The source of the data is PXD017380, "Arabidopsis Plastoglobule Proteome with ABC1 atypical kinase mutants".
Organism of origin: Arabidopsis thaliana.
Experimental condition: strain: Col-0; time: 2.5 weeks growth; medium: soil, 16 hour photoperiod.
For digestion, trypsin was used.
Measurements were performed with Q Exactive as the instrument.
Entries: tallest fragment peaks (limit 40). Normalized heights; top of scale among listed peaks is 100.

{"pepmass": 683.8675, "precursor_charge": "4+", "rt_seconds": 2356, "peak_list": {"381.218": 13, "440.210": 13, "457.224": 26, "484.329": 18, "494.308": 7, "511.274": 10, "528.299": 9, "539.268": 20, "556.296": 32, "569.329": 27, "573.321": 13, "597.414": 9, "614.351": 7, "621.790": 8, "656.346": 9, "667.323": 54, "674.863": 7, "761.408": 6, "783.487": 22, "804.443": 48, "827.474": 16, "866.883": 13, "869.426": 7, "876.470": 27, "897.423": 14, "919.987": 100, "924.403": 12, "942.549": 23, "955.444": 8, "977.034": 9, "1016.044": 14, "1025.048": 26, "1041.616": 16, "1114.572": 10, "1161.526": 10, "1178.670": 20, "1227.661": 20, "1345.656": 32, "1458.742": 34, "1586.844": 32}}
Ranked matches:
#1 WGVNVQPLSGSPANFHVYTALLKPH (confidence 0.90)
Theoretical neutral mass: 2731.4235 Da
Neutral mass: 2731.441 Da
Specificity: one end was not made by the enzyme
Order taken from the database: W1-N4, P7-L8, G10-S11, P12-F15, Y18-L21, K23-H25
Peak annotations: y3 (381.218), b4 (457.224), y4 (494.308), a5 (528.299), b5-NH3 (539.268), b5 (556.296), b6-NH3 (667.323), y14^2 (804.443), y16^2 (876.470), y17^2 (919.987), y8 (942.549), y19-H2O^2 (1016.044), y19^2 (1025.048), y9 (1041.616), y10 (1178.670)